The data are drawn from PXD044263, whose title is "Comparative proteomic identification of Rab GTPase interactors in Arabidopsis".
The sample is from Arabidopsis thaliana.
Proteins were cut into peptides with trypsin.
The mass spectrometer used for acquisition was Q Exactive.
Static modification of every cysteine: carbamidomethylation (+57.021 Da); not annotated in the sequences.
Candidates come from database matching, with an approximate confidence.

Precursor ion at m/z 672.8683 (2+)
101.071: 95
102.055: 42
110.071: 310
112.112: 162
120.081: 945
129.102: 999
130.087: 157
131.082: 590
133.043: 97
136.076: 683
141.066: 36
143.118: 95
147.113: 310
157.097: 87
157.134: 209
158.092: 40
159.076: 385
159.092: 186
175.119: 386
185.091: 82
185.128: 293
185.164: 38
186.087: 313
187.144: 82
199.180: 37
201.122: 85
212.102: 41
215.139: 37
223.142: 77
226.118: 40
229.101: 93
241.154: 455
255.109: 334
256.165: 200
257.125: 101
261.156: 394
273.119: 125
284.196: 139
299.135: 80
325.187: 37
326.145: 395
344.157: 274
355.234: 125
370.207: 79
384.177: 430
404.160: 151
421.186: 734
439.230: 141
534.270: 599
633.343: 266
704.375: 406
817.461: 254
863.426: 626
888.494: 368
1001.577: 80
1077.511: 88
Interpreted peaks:
- 147.113: y1
- 261.156: y2
- 421.186: y3
- 534.270: y4
- 633.343: y5
- 704.375: y6
- 817.461: y7
- 888.494: y8
- 1001.577: y9
- 159.076: b2
- 273.119: b4
- 344.157: b5
- 129.102: y1-H2O
- 130.087: y1-NH3
- 404.160: y3-NH3
- 141.066: b2-H2O
- 255.109: b4-H2O
- 326.145: b5-H2O
- 439.230: b6-H2O
- 131.082: a2
- 157.134: internal AL-CO
- 185.128: internal AL
- 186.087: internal AGG
- 256.165: internal ALA
- 257.125: internal AGGA
- 284.196: internal LAV
- 355.234: internal ALAV
- 133.043: imm C(cam)
Sequences that fit: {"SAGGALALAVLCNK": "99%"}
Formula: C57H101N17O18S
Error: -0.8 ppm
Cleavages seen: 11 of 13
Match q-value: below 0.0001
Observed mass: 1343.722 Da
Residues the ladder does not order: S1-A2